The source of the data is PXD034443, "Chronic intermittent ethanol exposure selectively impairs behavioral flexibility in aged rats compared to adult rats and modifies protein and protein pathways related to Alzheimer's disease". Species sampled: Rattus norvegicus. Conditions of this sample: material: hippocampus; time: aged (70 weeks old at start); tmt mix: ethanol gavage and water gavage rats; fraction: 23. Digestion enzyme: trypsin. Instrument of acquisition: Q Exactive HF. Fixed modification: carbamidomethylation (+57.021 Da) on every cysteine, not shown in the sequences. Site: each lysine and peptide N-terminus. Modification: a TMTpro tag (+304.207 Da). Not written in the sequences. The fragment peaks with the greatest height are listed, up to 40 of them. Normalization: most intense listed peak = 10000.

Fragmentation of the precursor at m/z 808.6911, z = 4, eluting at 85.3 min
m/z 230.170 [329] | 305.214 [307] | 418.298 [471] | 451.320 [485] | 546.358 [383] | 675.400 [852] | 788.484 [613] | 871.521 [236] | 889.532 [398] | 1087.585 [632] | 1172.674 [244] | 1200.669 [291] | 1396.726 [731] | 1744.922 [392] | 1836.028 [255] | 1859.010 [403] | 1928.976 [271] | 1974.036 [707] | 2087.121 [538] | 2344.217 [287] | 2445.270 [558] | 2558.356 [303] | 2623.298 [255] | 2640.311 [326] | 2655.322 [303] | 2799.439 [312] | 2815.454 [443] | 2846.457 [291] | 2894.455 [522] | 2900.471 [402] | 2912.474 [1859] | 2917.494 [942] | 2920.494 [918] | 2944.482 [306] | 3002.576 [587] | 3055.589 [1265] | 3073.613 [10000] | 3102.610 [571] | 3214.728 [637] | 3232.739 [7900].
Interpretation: IQEITEQLDITTSEYEKEK, carrying a sodium ion in place of a proton (+21.982 Da) at an undetermined site
Confidence: 40%
Alternatives: none of these, 60%
Marked peaks:
tag ion	305.21
b_1+	418.30
y_1+	451.32
b_2+	546.36
b_3+	675.40
b_4+	788.48
b_5-H2O+	871.52
b_5+	889.53
b_9+	1396.73
y_10+	1836.03